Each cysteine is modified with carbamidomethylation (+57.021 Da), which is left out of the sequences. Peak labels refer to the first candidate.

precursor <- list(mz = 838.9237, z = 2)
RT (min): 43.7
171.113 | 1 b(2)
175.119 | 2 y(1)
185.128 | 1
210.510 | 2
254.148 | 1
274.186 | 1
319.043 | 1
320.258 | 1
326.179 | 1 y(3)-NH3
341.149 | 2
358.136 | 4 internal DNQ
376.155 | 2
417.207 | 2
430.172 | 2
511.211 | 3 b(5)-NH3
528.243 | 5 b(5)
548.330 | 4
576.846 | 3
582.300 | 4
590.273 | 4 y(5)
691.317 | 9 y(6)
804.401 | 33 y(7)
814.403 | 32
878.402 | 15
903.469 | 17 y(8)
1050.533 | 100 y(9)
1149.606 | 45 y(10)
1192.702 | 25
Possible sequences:
- AVDNQVFVLTCSPAR, 99%
Modifications: only the fixed ones; Formula: C72H117N21O23S; Theoretical neutral mass: 1675.8352 Da; Precursor mass error: -1.4 ppm; Bonds covered: 8 of 14; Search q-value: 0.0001; From protein: CN hydrolase domain-containing protein (CHLRE_11g467717v5, A0A2K3D7T0); Residues: 250-264; Taxon: Chlamydomonas reinhardtii; Neutral mass: 1675.833 Da; Order not shown by the fragments: A1-V2, D3-Q5, C11-A14

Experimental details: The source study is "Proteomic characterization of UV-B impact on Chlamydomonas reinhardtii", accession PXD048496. Source organism: Chlamydomonas reinhardtii. Experimental condition: material: cells, membrane-enriched pellet; treatment: UV-B; time: 16 h; medium: High Salt Medium. Proteins were cut into peptides with trypsin. The instrument was Q Exactive HF.